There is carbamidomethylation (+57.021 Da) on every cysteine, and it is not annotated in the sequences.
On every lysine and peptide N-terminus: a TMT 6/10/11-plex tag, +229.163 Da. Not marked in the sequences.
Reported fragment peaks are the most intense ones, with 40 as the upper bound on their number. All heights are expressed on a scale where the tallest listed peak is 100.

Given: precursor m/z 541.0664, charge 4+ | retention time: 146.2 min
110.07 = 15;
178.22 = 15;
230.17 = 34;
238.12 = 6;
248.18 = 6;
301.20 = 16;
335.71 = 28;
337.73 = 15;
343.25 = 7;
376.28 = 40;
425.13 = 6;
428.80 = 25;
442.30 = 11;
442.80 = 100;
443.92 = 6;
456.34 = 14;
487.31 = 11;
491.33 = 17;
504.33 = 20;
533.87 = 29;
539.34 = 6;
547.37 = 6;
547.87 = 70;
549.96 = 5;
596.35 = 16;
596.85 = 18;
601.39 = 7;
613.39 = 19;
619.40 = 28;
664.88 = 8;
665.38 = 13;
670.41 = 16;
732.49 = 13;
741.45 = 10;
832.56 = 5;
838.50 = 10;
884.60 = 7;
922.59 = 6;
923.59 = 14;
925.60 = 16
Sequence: SKPIPIMPAS[+79.9663]PQK (99%)
Modified residues: phosphorylation on S10
Precursor mass error: +0.7 ppm
Intensity explained: 59%
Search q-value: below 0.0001
From protein: Dynamin-1-like protein (Dnm1l, Q8K1M6)
Observed mass: 2160.236 Da
Residues the ladder does not order: S1-K2, P3-I4, P8-S10
What each peak is: 442.80 b4^2+ | 547.87 b6^2+ | 376.28 y1 | 230.17 intact tag | 335.71 y4-H3PO4^2+ | 504.33 y2 | 613.39 b7^2+ | 491.33 b5^2+ | 670.41 y4-H3PO4 | 301.20 y3^2+ | 337.73 b2^2+ | 487.31 y2-NH3 | 741.45 y5-H3PO4 | 838.50 y6-H3PO4 | 601.39 y3 | 884.60 b4

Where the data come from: This one is from Mus musculus. The sample: strain: mouse embryonic fibroblasts; material: cells; medium: 25 mM glucose medium; extract: Fe-NTA phosphopeptide enrichment; mixed genotypes: IRE1 knockout and IRE1 knockout with IRE1-HA re-expression. Digestion enzyme: trypsin. Measured on Orbitrap Fusion Lumos (HCD).